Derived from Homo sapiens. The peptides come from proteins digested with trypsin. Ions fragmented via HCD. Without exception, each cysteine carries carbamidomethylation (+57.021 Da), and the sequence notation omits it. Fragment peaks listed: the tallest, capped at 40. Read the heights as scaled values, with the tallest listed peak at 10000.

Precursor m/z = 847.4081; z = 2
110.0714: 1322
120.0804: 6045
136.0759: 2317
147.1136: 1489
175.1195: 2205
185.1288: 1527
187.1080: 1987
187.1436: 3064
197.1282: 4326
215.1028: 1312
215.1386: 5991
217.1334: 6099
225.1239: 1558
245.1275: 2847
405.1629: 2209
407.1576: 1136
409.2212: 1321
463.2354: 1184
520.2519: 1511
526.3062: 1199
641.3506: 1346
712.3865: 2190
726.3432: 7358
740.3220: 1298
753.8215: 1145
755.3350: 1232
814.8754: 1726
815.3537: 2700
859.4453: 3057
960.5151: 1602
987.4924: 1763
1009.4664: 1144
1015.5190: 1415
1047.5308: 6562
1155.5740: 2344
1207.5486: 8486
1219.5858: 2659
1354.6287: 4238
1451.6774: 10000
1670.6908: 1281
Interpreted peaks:
175.1195	y1 +R
641.3506	y5
712.3865	y6 +A
859.4453	y7 +F
1047.5308	y9 +ST
1207.5486	y10 +C
1354.6287	y11 +F
1451.6774	y12 +P
726.3432	y12^2
225.1239	b2-18
215.1386	a2
197.1282	internal VP
217.1334	internal PF-28
245.1275	internal PF
405.1629	internal PFC
120.0804	immonium F
Possible peptides: {"(+42.01)-TVPFCSTFAAFFTR": 0.99}
Theoretical neutral mass: 1692.7970 Da | Precursor mass error: +2.7 ppm | Share of listed intensity explained: 65% | Cleavages seen: 8 of 13 | From protein: Transketolase (TKT, P29401) | Protein positions: 382-395 | Organism: Homo sapiens | Observed mass: 1692.802 Da